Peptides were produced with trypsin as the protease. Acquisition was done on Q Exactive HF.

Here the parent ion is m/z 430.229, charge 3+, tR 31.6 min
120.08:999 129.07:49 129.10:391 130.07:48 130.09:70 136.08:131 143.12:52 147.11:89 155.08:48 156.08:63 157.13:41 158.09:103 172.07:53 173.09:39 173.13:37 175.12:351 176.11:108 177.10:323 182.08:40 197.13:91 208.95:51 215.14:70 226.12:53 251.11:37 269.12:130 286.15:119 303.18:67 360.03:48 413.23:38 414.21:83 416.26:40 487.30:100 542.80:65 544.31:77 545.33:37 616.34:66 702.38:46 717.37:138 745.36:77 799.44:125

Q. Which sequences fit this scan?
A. GFERPSAIQQR (99%)

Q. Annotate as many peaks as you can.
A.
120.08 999 immonium F
129.07 49 ?
129.10 391 ?
130.07 48 ?
130.09 70 ?
136.08 131 ?
143.12 52 ?
147.11 89 ?
155.08 48 ?
156.08 63 ?
157.13 41 ?
158.09 103 y1-NH3
172.07 53 ?
173.09 39 ?
173.13 37 ?
175.12 351 y1
176.11 108 ?
177.10 323 a2
182.08 40 ?
197.13 91 ?
208.95 51 ?
215.14 70 ?
226.12 53 ?
251.11 37 ?
269.12 130 ?
286.15 119 y2-NH3
303.18 67 y2
360.03 48 ?
413.23 38 y3-H2O
414.21 83 y3-NH3
416.26 40 ?
487.30 100 ?
542.80 65 y9++
544.31 77 y4
545.33 37 ?
616.34 66 y10++
702.38 46 y6
717.37 138 a7
745.36 77 b7
799.44 125 y7

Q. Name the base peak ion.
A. The identity of the m/z 120.08 peak is immonium F: the immonium ion of phenylalanine.